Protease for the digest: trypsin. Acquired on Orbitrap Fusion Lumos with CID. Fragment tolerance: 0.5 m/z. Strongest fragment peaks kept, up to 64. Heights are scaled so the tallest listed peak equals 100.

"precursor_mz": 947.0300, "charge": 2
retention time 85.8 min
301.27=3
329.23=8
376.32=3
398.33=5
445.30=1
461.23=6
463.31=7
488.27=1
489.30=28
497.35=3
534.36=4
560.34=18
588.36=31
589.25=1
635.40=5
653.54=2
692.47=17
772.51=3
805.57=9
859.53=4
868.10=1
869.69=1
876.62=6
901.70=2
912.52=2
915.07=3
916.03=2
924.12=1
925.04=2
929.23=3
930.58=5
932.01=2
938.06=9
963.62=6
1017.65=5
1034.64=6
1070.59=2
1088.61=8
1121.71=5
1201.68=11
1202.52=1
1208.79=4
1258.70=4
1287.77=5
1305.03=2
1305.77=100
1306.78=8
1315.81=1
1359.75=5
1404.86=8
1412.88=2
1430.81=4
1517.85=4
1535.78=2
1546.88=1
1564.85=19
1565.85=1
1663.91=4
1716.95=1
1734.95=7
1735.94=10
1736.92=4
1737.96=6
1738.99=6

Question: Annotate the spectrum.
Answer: 301.27 a1; 329.23 b1; 376.32 y1; 445.30 y2-18; 461.23 a2; 463.31 y2; 489.30 b2; 534.36 y3; 560.34 a3; 588.36 b3; 589.25 b3 13C; 635.40 y4; 692.47 y5; 772.51 b5; 805.57 y6; 876.62 y7; 912.52 b7-18; 930.58 b7; 938.06 precursor-18^2; 963.62 y8; 1034.64 y9; 1070.59 b9-18; 1088.61 b9; 1121.71 y10; 1201.68 b10; 1202.52 b10 13C; 1208.79 y11; 1258.70 b11; 1287.77 y12-18; 1305.77 y12; 1306.78 y12 13C; 1359.75 b12; 1404.86 y13; 1412.88 b13-18; 1430.81 b13; 1517.85 b14; 1546.88 y14-18; 1564.85 y14; 1565.85 y14 13C

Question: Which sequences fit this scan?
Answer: [+229.1629]-VC[+57.0215]VPSSASALGTASK[+229.1629]
Probability: 99%
Alternative assignments: none in contention

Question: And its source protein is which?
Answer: E3 ubiquitin-protein ligase CBL (CBL, P22681), residues 507 to 521.